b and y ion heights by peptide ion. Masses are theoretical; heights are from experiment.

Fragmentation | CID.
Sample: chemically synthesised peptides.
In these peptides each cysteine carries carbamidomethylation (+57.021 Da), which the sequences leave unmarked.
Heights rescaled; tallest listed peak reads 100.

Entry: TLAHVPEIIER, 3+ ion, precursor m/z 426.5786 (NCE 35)
175.1190;0.7% y1|209.1264;4.2% y3++|212.1212;0.1% b4++|
215.1390;8.2% b2|261.6554;0.5% b5++|265.6685;4.1% y4++|
286.1761;0.3% b3|304.1616;6.3% y2|310.1818;1.1% b6++|
330.1898;0.1% y5++|374.7030;7.0% b7++|378.7162;18.0% y6++|
417.2456;19.5% y3|428.2504;0.1% y7++|431.2451;0.7% b8++|
487.7871;2.3% b9++|496.7798;0.6% y8++|522.3035;5.9% b5|
530.3297;7.2% y4|532.2984;100.0% y9++|552.3084;0.2% b10++|
588.8404;6.2% y10++|619.3562;0.2% b6|659.3723;1.2% y5|
748.3988;6.9% b7|756.4250;5.4% y6|855.4935;1.4% y7|
861.4828;2.7% b8|974.5670;0.1% b9|992.5524;0.1% y8

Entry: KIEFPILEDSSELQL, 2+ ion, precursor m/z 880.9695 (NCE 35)
242.1863;0.1% b2|260.1605;3.3% y2|371.2289;9.9% b3|
373.2445;5.6% y3|421.2627;0.2% b7++|502.2871;1.4% y4|
518.2973;36.0% b4|543.2975;0.3% b9++|586.8135;0.8% b10++|
589.3192;2.5% y5|615.3501;1.4% b5|630.3295;1.2% b11++|
676.3512;5.0% y6|694.8508;5.0% b12++|728.4341;40.7% b6|
751.3929;26.8% b13++|791.3781;15.4% y7|815.4222;100.0% b14++|
841.5182;41.0% b7|920.4207;16.4% y8|970.5608;39.1% b8|
1033.5048;24.2% y9|1085.5878;12.4% b9|1146.5889;1.1% y10|
1172.6198;7.7% b10|1243.6416;31.2% y11|1259.6519;9.0% b11|
1388.6943;21.7% b12|1390.7101;17.6% y12|1501.7784;33.7% b13|
1519.7527;3.4% y13|1629.8370;0.1% b14|1632.8367;0.1% y14

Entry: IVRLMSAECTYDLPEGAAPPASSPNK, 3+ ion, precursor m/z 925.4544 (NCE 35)
261.1557;0.1% y2|302.1585;0.2% y6++|307.1964;0.5% b5++|
358.2085;3.6% y3|369.2609;2.0% b3|386.2309;0.2% b7++|
399.2112;8.6% y8++|434.7298;0.5% y9++|445.2405;3.5% y4|
470.2484;1.1% y10++|482.3449;1.2% b4|498.7591;0.3% y11++|
532.2725;4.1% y5|581.2914;1.8% b10++|603.3097;2.3% y6|
611.8068;57.9% y13++|613.3854;17.9% b5|662.8231;2.2% b11++|
668.3488;7.8% y14++|700.3624;5.9% y7|700.4174;5.9% b6|
720.3365;16.7% b12++|771.4545;2.6% b7|776.8785;22.1% b13++|
797.4152;100.0% y8|807.3939;2.7% y16++|825.4049;3.8% b14++|
857.9178;4.0% y17++|868.4523;25.2% y9|900.4971;7.3% b8|
918.4370;0.6% b16++|937.9331;0.7% y18++|939.4894;6.5% y10|
953.9555;12.1% b17++|989.4741;62.5% b18++|996.5109;13.4% y11|
1002.4544;1.5% y19++|1060.5278;3.7% b9|1081.4890;3.3% y21++|
1086.5269;1.2% b20++|1125.5535;4.9% y12|1161.5754;2.2% b10|
1165.5614;1.6% b22++|1203.5513;1.6% y23++|1209.0774;3.4% b23++|
1222.6062;44.1% y13|1257.6038;1.1% b24++|1281.6018;0.6% y24++|
1314.6252;1.8% b25++|1324.6388;2.7% b11|1335.6903;1.4% y14|
1439.6658;4.1% b12|1450.7173;1.2% y15|1552.7498;14.7% b13|
1613.7805;0.3% y16|1649.8026;0.1% b14|1714.8282;0.1% y17|
1778.8452;0.1% b15|1977.9409;1.4% b18

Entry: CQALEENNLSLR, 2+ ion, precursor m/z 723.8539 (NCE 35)
288.2030;7.1% y2|289.0965;21.5% b2|360.1336;49.8% b3|
375.2350;40.9% y3|423.2274;2.2% y7++|473.2177;26.9% b4|
488.3191;14.5% y4|544.2908;6.7% y9++|602.2603;34.9% b5|
602.3621;34.9% y5|643.8386;5.0% y11++|716.4050;36.0% y6|
731.3029;3.3% b6|845.3458;68.5% b7|845.4476;68.5% y7|
959.3887;7.0% b8|974.4902;100.0% y8|1072.4728;17.5% b9|
1087.5742;53.2% y9|1158.6113;66.3% y10|1159.5048;36.6% b10|
1272.5889;8.5% b11|1286.6699;0.2% y11

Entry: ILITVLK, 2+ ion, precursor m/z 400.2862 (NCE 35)
147.1128;0.7% y1|227.1754;32.4% b2|260.1969;0.4% y2|
287.2021;0.3% y5++|340.2595;2.3% b3|343.7442;0.4% y6++|
359.2653;0.8% y3|441.3072;0.5% b4|460.3130;8.5% y4|
540.3755;0.6% b5|573.3970;100.0% y5|653.4596;0.8% b6|
686.4811;9.2% y6

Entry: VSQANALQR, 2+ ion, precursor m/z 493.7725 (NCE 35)
175.1190;13.5% y1|187.1077;8.2% b2|244.1530;0.8% y4++|
301.1745;1.6% y5++|303.1775;50.4% y2|315.1663;12.5% b3|
336.6930;1.4% y6++|386.2034;32.4% b4|400.7223;100.0% y7++|
416.2616;75.5% y3|444.2383;63.9% y8++|487.2987;35.7% y4|
500.2463;3.9% b5|571.2834;12.7% b6|601.3416;87.4% y5|
672.3787;91.3% y6|684.3675;10.8% b7|800.4373;25.2% y7|
812.4261;10.3% b8|887.4694;8.5% y8

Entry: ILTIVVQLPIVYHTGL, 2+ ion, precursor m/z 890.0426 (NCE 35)
290.1711;0.5% y3|328.2231;2.1% b3|427.2299;13.0% y4|
441.3072;4.0% b4|450.2529;0.4% y8++|540.3755;10.1% b5|
590.2933;15.9% y5|620.3585;1.7% y11++|639.4440;8.8% b6|
689.3617;15.4% y6|726.4347;6.5% y13++|745.4607;4.6% b13++|
767.5026;19.4% b7|776.9585;10.2% y14++|795.9845;3.0% b14++|
802.4457;3.0% y7|824.4952;14.6% b15++|833.5005;5.8% y15++|
880.5866;34.0% b8|899.4985;100.0% y8|977.6394;1.4% b9|
1012.5826;41.0% y9|1090.7234;4.7% b10|1140.6411;23.8% y10|
1189.7919;4.5% b11|1239.7096;29.2% y11|1338.7780;12.1% y12|
1352.8552;4.3% b12|1451.8621;1.6% y13|1489.9141;1.2% b13|
1552.9098;5.8% y14|1647.9833;0.1% b15

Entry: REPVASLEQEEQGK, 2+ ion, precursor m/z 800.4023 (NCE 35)
286.1510;20.1% b2|332.1928;23.2% y3|377.2163;1.5% b7++|
383.2037;5.6% b3|424.1932;1.1% y7++|461.2354;24.1% y4|
482.2722;36.5% b4|505.7669;2.3% b9++|524.2513;2.8% y9++|
553.3093;48.3% b5|570.2882;10.8% b10++|590.2780;20.7% y5|
609.3041;1.1% y11++|634.8095;9.7% b11++|640.3413;29.6% b6|
657.8304;6.5% y12++|718.3366;39.3% y6|722.3517;0.7% y13++|
727.3495;19.9% b13++|753.4254;54.2% b7|847.3792;27.1% y7|
882.4680;100.0% b8|960.4633;13.1% y8|1010.5266;49.4% b9|
1047.4952;28.4% y9|1118.5323;30.0% y10|1139.5691;79.6% b10|
1217.6008;0.7% y11|1268.6117;90.4% b11|1314.6536;34.1% y12|
1396.6703;58.8% b12|1443.6962;7.3% y13|1453.6918;25.0% b13

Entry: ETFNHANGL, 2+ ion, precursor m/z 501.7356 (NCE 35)
189.1234;100.0% y2|231.0975;19.2% b2|256.1348;0.5% y5++|
303.1663;22.9% y3|315.1375;6.1% b5++|374.2034;7.5% y4|
378.1660;96.0% b3|386.6905;35.8% y7++|407.6776;18.9% b7++|
436.1883;79.2% b8++|437.2143;7.2% y8++|511.2623;15.2% y5|
625.3052;35.5% y6|629.2678;11.3% b5|700.3049;25.5% b6|
772.3737;70.0% y7|814.3478;76.3% b7|871.3693;24.1% b8|
873.4213;10.2% y8

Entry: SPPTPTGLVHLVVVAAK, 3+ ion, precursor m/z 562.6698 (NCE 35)
185.0921;4.4% b2|194.6314;0.1% y4++|218.1499;0.1% y2|
244.1656;0.1% y5++|282.1448;0.6% b3|289.1870;0.3% y3|
350.2418;0.1% y7++|383.1925;1.6% b4|388.2554;0.2% y4|
418.7713;0.8% y8++|468.3055;0.4% y9++|480.2453;0.1% b5|
487.3239;0.6% y5|494.2665;0.7% b10++|524.8475;0.1% y10++|
550.8086;6.9% b11++|553.3582;0.5% y11++|581.2930;0.1% b6|
586.3923;1.2% y6|600.3428;0.5% b12++|603.8821;0.4% y12++|
638.3144;0.1% b7|652.4084;22.7% y13++|699.4112;1.3% b14++|
699.4763;1.3% y7|702.9323;7.8% y14++|734.9297;0.2% b15++|
751.3985;100.0% b8|751.4587;100.0% y15++|770.4483;0.2% b16++|
799.9850;0.3% y16++|836.5353;0.8% y8|850.4669;0.3% b9|
935.6036;0.5% y9|987.5258;0.1% b10|1048.6877;0.1% y10|
1105.7092;0.3% y11|1206.7568;0.1% y12|1298.7467;0.1% b13|
1303.8097;0.3% y13|1404.8573;0.1% y14

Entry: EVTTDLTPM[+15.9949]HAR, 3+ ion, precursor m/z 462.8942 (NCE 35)
175.1190;1.8% y1|192.1111;0.2% y3++|229.1183;2.9% b2|
246.1561;0.7% y2|265.6288;0.3% y4++|314.1552;62.2% y5++|
330.1660;1.9% b3|364.6790;85.3% y6++|383.2150;0.5% y3|
421.2211;62.5% y7++|431.2137;2.5% b4|478.7346;100.0% y8++|
529.2584;72.1% y9++|530.2504;36.3% y4|546.2406;1.7% b5|
571.2634;3.0% b10++|579.7822;82.1% y10++|606.7819;0.6% b11++|
627.3032;2.9% y5|629.3165;1.9% y11++|728.3508;0.6% y6|
760.3723;1.1% b7|841.4349;0.2% y7|857.4251;0.4% b8

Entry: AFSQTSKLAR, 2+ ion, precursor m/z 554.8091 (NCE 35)
175.1190;5.6% y1|219.1128;9.3% b2|246.1561;6.3% y2|
287.6872;0.6% y5++|306.1448;3.7% b3|338.2110;2.0% y6++|
359.2401;12.1% y3|402.2403;6.8% y7++|432.2347;0.9% b8++|
434.2034;1.6% b4|445.7563;100.0% y8++|467.7533;0.9% b9++|
487.3351;9.9% y4|519.2905;22.3% y9++|535.2511;4.4% b5|
574.3671;28.6% y5|622.2831;1.4% b6|675.4148;47.2% y6|
750.3781;2.0% b7|803.4734;16.2% y7|863.4622;5.2% b8|
890.5054;42.5% y8|934.4993;9.5% b9|1037.5739;0.3% y9

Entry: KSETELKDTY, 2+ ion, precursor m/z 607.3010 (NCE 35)
182.0812;6.8% y1|216.1343;5.4% b2|283.1288;35.9% y2|
345.1768;21.7% b3|398.1558;5.8% y3|408.7267;3.6% b7++|
435.2162;0.4% y7++|446.2245;4.8% b4|466.2402;18.2% b8++|
499.7375;1.9% y8++|516.7640;100.0% b9++|526.2507;63.8% y4|
543.2535;1.8% y9++|575.2672;37.4% b5|639.3348;42.0% y5|
688.3512;65.2% b6|768.3774;11.4% y6|816.4462;67.3% b7|
869.4251;24.4% y7|931.4731;45.8% b8|998.4677;20.1% y8|
1032.5208;5.6% b9|1085.4998;75.3% y9